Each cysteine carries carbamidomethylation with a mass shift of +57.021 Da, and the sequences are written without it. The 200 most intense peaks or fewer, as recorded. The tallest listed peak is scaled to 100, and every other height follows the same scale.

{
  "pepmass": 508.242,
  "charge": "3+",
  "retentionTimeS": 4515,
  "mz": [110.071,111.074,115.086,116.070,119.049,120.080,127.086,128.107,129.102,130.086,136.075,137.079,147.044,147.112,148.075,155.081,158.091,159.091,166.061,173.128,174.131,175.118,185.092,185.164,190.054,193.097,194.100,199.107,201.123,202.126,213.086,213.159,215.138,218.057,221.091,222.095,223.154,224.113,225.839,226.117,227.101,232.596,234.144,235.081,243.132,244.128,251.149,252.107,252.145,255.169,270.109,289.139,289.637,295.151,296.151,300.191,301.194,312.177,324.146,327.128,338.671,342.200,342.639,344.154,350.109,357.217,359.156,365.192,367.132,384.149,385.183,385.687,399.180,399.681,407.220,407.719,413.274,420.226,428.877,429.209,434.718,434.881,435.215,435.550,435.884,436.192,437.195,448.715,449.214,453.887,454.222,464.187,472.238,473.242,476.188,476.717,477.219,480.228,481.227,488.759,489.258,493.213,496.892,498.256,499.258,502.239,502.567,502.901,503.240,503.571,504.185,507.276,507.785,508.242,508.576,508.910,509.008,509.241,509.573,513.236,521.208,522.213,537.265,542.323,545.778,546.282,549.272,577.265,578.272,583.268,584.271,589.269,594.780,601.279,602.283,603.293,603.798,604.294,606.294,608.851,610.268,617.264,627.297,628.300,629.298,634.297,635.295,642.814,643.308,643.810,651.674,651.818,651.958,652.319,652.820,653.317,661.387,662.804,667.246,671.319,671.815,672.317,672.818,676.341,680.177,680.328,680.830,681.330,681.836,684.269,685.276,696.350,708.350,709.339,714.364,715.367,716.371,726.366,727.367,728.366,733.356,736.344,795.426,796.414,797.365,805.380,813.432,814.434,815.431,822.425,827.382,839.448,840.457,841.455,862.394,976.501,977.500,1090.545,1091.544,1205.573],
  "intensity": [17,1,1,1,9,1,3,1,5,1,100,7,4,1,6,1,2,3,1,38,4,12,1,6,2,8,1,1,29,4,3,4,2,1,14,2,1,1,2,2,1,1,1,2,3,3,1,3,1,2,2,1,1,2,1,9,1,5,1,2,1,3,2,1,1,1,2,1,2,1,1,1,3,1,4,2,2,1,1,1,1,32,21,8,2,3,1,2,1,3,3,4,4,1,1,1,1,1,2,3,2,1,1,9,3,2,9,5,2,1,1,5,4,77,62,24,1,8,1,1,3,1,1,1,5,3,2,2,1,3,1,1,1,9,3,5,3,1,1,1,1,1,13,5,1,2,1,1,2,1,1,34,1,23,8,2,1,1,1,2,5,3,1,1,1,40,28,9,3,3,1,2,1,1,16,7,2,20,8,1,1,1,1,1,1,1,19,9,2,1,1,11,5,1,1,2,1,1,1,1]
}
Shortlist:
1) YGPDNHLVEWHR: very strong, 99%
Mods: none
Formula: C69H95N21O19
Calculated mass: 1521.7113 Da
Matched intensity: 73%
Bond coverage: 11 of 11
Neutral mass: 1521.704 Da
Specificity: one end was not made by the enzyme
Residues whose order the peaks leave open: none
Interpreted peaks:
H immonium: 110.071
H immonium isotope: 111.074
int(GP-CO): 127.086
Y immonium: 136.075
Y immonium isotope: 137.079
int(GP): 155.081
y1-NH3: 158.091
W immonium: 159.091
y1: 175.118
int(PD-CO): 185.092
int(LV-CO): 185.164
a2: 193.097
a2 isotope: 194.100
int(PD): 213.086
int(LV): 213.159
b2: 221.091
b2 isotope: 222.095
int(HL-CO): 223.154
int(NH-CO): 224.113
int(HL): 251.149
int(NH): 252.107
int(GPD): 270.109
y2-NH3: 295.151
int(WH-CO): 296.151
y2: 312.177
int(WH): 324.146
int(PDN): 327.128
int(LVE): 342.200
b6²⁺: 342.639
int(NHL): 365.192
int(DNH): 367.132
int(GPDN): 384.149
b7²⁺: 399.180
b7²⁺ isotope: 399.681
y6²⁺: 420.226
y10³⁺: 434.881
y10³⁺ isotope: 435.215
y10³⁺ 2nd isotope: 435.550
y10³⁺ 3rd isotope: 435.884
b8²⁺: 448.715
b8²⁺ isotope: 449.214
y11³⁺: 453.887
y11³⁺ isotope: 454.222
int(PDNH): 464.187
y3-NH3: 481.227
y7²⁺: 488.759
y7²⁺ isotope: 489.258
y3: 498.256
y3 isotope: 499.258
precursor-H2O³⁺: 502.239
precursor-NH3³⁺: 502.567
precursor-NH3³⁺ isotope: 502.901
precursor-NH3³⁺ 2nd isotope: 503.240
precursor-NH3³⁺ 3rd isotope: 503.571
precursor³⁺: 508.242
precursor³⁺ isotope: 508.576
precursor³⁺ 2nd isotope: 508.910
precursor³⁺ 3rd isotope: 509.241
b9²⁺: 513.236
y8-NH3²⁺: 537.265
y8²⁺: 545.778
y8²⁺ isotope: 546.282
y9-NH3²⁺: 594.780
y9²⁺: 603.293
y9²⁺ isotope: 603.798
y4-NH3: 610.268
y4: 627.297
y4 isotope: 628.300
y4 2nd isotope: 629.298
y10-H2O²⁺: 642.814
y10-NH3²⁺: 643.308
y10-NH3²⁺ isotope: 643.810
y10²⁺: 651.818
y10²⁺ isotope: 652.319
y10²⁺ 2nd isotope: 652.820
y10²⁺ 3rd isotope: 653.317
b6-NH3: 667.246
y11-H2O²⁺: 671.319
y11-NH3²⁺: 671.815
y11-NH3²⁺ isotope: 672.317
y11-NH3²⁺ 2nd isotope: 672.818
int(PDNHLV): 676.341
y11²⁺: 680.328
y11²⁺ isotope: 680.830
y11²⁺ 2nd isotope: 681.330
y11²⁺ 3rd isotope: 681.836
b6: 684.269
b6 isotope: 685.276
y5-H2O: 708.350
y5-NH3: 709.339
y5: 726.366
y5 isotope: 727.367
y5 2nd isotope: 728.366
y6-NH3: 822.425
y6: 839.448
y6 isotope: 840.457
y6 2nd isotope: 841.455
y7: 976.501
y7 isotope: 977.500
y8: 1090.545
y8 isotope: 1091.544
y9: 1205.573

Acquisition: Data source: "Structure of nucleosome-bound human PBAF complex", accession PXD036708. Sample origin: Homo sapiens. Sample details: strain: Expi293F; material: purified recombinant PBAF complex bound to acetylated nucleosome; treatment: DSS cross-linking with ADP-BeF3. Proteolysis: trypsin. Spectra were recorded on Q Exactive using HCD fragmentation.